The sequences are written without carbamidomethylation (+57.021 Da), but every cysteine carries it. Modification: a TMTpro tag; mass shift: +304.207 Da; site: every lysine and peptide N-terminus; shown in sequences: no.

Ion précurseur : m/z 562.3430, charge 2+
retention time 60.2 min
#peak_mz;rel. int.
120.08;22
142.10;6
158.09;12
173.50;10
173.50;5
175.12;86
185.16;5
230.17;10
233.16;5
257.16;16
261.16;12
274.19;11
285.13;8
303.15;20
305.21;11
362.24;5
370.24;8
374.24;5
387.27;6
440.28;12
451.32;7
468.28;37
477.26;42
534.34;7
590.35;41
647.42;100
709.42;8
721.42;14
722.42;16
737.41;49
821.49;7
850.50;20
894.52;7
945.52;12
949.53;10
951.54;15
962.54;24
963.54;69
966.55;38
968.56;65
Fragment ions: 175.12 (y_1 +R), 274.19 (y_2 +V), 387.27 (y_3 +L), 534.34 (y_4 +F), 647.42 (y_5 +I), 362.24 (b_1 +G), 477.26 (b_2 +D), 590.35 (b_3 +I), 737.41 (b_4 +F), 850.50 (b_5 +L), 158.09 (y_1-NH3), 257.16 (y_2-NH3), 370.24 (y_3-NH3), 709.42 (a_4), 233.16 (int(IF-CO)), 261.16 (int(IF)), 374.24 (int(IFL)), 120.08 (F immonium), 305.21 (tag ion)
What it could be:
1) GDIFLVR | 0.55
2) GDLFLVR | 0.45
I/L variants: identical fragment masses.
Observed mass: 1122.671 Da

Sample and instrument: Sample source (organism): Rattus norvegicus. Conditions of this sample: material: whole brain. The digestion used trypsin. The mass spectrometer used was Orbitrap Fusion, with HCD as the fragmentation method.